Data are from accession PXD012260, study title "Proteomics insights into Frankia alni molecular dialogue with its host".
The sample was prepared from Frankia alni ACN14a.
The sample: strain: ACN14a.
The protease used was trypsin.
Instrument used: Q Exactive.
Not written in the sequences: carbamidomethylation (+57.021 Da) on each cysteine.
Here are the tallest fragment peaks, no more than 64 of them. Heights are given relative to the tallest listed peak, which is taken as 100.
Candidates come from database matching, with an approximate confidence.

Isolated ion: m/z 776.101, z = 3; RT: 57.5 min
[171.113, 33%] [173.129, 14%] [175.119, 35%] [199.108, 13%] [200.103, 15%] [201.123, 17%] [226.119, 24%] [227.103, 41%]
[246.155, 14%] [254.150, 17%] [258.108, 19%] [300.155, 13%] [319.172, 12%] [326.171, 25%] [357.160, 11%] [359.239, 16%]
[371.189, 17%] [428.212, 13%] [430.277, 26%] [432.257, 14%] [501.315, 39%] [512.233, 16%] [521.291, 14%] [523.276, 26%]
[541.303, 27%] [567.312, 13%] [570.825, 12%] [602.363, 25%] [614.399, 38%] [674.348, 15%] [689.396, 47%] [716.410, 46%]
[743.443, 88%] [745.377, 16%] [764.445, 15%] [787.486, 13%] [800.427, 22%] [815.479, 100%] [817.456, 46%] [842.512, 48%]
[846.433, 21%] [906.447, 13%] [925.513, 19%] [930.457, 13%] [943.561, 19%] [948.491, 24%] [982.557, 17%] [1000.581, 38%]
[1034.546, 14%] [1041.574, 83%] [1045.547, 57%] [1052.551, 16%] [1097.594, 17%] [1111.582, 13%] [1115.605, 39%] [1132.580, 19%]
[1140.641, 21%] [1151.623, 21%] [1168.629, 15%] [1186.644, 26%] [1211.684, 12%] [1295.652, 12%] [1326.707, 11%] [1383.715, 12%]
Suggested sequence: GLFRLEVPEVADGTVELAAIAR
Confidence: 99%
Runners-up: none
Monoisotopic mass: 2325.2692 Da
Intensity explained: 59%
Source protein: Transcription termination/antitermination protein NusA (nusA, Q0RDS2)
Taxon: Frankia alni
Precursor neutral mass: 2325.281 Da
What each peak is:
| m/z | ion |
|---|---|
| 175.12 | y_1 +R |
| 246.16 | y_2 +A |
| 359.24 | y_3 +I |
| 430.28 | y_4 +A |
| 501.32 | y_5 +A |
| 614.40 | y_6 +L |
| 743.44 | y_7 +E |
| 842.51 | y_8 +V |
| 943.56 | y_9 +T |
| 1000.58 | y_10 +G |
| 1115.61 | y_11 +D |
| 1186.64 | y_12 +A |
| 171.11 | b_2 +GL |
| 716.41 | b_6 |
| 815.48 | b_7 +V |
| 1041.57 | b_9 +PE |
| 521.29 | b_9 2+ |
| 1140.64 | b_10 +V |
| 570.83 | b_10 2+ |
| 1211.68 | b_11 +A |
| 1326.71 | b_12 +D |
| 1097.59 | y_11-H2O |
| 1168.63 | y_12-H2O |
| 787.49 | a_7 |
| 173.13 | internal TV-CO |
| 199.11 | internal PE-CO |
| 201.12 | internal TV |
| 227.10 | internal PE |
| 300.16 | internal EVA |
| 326.17 | internal EVP |
| 512.23 | internal PEVAD |